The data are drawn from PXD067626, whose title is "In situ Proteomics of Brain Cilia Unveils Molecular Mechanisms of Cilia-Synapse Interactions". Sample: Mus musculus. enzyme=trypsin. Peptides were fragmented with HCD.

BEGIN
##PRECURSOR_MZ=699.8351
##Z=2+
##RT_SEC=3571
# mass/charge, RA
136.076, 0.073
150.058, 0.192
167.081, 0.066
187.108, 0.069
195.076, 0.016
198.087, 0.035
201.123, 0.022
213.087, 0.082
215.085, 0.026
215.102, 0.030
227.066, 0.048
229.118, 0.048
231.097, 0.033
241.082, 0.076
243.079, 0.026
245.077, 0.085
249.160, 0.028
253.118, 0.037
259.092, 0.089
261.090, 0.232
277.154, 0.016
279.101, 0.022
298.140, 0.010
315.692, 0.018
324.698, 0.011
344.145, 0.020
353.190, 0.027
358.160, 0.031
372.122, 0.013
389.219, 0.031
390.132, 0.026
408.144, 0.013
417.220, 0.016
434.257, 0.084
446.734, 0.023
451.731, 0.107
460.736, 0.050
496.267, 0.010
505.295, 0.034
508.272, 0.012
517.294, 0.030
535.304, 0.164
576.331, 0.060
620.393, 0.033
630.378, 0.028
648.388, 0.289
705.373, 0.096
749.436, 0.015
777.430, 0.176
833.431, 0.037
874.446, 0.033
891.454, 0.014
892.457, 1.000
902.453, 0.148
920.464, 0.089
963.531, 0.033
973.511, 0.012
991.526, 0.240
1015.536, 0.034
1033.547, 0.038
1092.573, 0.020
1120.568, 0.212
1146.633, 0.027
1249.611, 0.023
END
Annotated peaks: y1+ = 150.058; internal DV-CO = 187.108; internal VE-CO = 201.123; internal DV = 215.102; internal ED-H2O = 227.066; internal VE = 229.118; internal EE-CO = 231.097; internal EE-H2O = 241.082; internal ED = 245.077; internal EE = 259.092; y2-H2O+ = 261.090; y2+ = 279.101; internal EDV = 344.145; internal IED = 358.160; y3-H2O+ = 390.132; y3+ = 408.144; b1+ = 434.257; b2-H2O+ = 517.294; b2+ = 535.304; a3+ = 620.393; b3-H2O+ = 630.378; b3+ = 648.388; a4+ = 749.436; b4+ = 777.430; b5-H2O+ = 874.446; b5+ = 892.457; a6+ = 963.531; b6-H2O+ = 973.511; b6+ = 991.526; a7+ = 1092.573; b7+ = 1120.568; b8+ = 1249.611
Candidate: [TMTpro]-ETIEDVEEM (99%)
Chemical formula: C52[13C]7H96N10[15N]2O24S
Theoretical neutral mass: 1397.6557 Da
Error: -0.0 ppm
Explained intensity: 72%
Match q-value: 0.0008
From protein: 26S proteasome non-ATPase regulatory subunit 13 (Psmd13, Q9WVJ2)
Measured neutral mass: 1397.656 Da